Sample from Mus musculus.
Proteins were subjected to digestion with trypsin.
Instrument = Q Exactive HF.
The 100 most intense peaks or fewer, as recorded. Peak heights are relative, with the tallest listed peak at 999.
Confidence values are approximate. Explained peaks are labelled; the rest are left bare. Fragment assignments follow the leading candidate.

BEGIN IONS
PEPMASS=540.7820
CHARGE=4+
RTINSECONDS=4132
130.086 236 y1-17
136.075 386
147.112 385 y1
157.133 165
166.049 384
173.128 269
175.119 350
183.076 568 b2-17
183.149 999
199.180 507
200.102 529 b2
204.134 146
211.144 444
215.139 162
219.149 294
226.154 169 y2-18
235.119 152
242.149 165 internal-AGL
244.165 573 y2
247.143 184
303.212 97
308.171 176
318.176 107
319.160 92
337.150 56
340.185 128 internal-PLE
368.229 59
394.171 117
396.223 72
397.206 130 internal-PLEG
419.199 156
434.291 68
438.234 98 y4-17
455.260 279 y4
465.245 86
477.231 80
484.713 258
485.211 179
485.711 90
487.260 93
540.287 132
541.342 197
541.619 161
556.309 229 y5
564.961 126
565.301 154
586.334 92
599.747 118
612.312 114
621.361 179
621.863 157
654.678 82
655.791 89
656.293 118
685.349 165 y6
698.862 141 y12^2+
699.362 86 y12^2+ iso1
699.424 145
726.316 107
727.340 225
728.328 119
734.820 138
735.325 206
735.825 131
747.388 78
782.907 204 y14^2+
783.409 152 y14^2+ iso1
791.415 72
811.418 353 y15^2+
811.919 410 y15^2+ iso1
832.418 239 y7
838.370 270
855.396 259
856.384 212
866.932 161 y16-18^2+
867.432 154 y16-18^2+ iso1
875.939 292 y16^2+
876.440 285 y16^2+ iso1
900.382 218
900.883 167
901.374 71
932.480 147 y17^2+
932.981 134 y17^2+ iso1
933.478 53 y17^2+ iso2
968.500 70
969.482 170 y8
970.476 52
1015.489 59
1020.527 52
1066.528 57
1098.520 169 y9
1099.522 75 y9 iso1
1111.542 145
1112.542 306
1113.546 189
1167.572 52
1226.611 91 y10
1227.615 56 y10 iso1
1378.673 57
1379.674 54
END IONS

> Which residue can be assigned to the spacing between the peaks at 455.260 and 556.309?
The peaks are 101.049 apart, matching threonine (T) with residue mass 101.048.

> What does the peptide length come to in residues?
Peptide length = 20 residues.

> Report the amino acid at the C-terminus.
K, lysine.

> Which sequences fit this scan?
  AQPLEGPAGLKEHFETPNPK: 99%

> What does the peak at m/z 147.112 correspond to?
m/z 147.112 is assigned as y1, that is, the last residue (K), charge 1+.